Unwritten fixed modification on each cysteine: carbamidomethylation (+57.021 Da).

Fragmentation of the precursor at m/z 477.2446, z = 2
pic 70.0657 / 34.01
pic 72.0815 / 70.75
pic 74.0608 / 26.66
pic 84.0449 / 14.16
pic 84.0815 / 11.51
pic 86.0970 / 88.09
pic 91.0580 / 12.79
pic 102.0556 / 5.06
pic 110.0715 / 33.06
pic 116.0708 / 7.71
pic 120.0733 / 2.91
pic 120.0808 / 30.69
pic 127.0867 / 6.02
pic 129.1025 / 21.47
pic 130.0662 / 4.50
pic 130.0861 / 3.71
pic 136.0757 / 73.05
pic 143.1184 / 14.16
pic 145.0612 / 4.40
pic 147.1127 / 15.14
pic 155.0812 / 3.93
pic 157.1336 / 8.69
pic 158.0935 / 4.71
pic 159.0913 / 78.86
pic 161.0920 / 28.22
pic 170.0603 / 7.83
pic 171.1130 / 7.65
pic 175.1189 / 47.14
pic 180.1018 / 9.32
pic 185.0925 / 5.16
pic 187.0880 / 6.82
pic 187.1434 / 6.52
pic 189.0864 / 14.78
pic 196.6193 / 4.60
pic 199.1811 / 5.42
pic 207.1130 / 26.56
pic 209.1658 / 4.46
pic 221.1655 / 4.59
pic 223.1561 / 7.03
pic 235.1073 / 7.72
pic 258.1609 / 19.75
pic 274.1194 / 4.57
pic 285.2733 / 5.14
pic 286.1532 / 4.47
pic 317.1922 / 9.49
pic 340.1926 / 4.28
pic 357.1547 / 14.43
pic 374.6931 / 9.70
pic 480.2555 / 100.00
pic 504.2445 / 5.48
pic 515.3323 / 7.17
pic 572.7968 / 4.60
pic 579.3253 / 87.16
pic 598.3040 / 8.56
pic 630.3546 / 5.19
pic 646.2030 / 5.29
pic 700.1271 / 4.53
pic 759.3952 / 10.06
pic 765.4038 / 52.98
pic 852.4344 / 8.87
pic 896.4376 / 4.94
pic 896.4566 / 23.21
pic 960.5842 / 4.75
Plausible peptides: {"TSWVYAAR": 0.99}
PTMs: none; Chemical formula: C44H64N12O12; Calculated mass: 952.4767 Da; Error: -2.1 ppm; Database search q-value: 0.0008; Precursor neutral mass: 952.475 Da
Identified fragments: 175.1189 is y1; 317.1922 is y3; 480.2555 is y4; 579.3253 is y5; 765.4038 is y6; 852.4344 is y7; 189.0864 is b2; 158.0935 is y1-NH3; 374.6931 is y6-NH3++; 357.1547 is b3-H2O; 74.0608 is a1; 161.0920 is a2; 207.1130 is int. YA-CO; 235.1073 is int. YA; 258.1609 is int. WV-CO; 274.1194 is int. SW; 286.1532 is int. WV; 72.0815 is immonium V; 136.0757 is immonium Y; 159.0913 is immonium W

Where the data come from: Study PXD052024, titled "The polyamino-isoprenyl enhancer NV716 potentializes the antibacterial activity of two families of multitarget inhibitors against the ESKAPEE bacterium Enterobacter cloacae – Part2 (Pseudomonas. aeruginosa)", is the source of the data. Sample organism: Pseudomonas aeruginosa BWHPSA046. Protease used: trypsin. Instrument used: Q Exactive Plus. The peak lists were processed by MaxQuant, which moves fragments of known charge to their 1+ m/z.